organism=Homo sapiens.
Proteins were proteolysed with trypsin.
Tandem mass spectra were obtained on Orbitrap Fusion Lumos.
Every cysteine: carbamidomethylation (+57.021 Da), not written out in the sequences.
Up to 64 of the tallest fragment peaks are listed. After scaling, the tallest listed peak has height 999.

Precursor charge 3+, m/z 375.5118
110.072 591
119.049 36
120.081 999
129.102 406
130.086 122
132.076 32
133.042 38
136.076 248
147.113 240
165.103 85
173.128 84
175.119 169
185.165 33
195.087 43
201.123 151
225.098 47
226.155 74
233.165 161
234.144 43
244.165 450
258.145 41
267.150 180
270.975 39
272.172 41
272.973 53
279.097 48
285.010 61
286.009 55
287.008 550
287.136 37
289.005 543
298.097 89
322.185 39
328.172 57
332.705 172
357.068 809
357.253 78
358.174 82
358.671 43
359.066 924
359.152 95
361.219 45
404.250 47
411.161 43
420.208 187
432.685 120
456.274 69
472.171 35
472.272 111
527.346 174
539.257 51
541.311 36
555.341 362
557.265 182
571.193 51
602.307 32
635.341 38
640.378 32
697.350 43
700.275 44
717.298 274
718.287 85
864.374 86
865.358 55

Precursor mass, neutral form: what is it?
A neutral mass of 1123.514 Da follows from (m/z − 1.00728) × 3.

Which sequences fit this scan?
LFFCHSGEK
Match probability: 99%

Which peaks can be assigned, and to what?
imm. F = 120.081, imm. H = 110.072, y(1)-H2O = 129.102, y(6) = 717.298, y(1) = 147.113, y(4) = 420.208, y(5) = 557.265, a(2) = 233.165, y(1)-NH3 = 130.086, y(7)++ = 432.685, y(6)++ = 359.152, y(7) = 864.374, y(5)-H2O = 539.257, y(6)-NH3 = 700.275, internal HSGE = 411.161, y(2)-H2O = 258.145, imm. C(cam) = 133.042

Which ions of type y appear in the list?
y1, y4, y5, y6 and y7.

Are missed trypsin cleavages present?
Zero missed sites.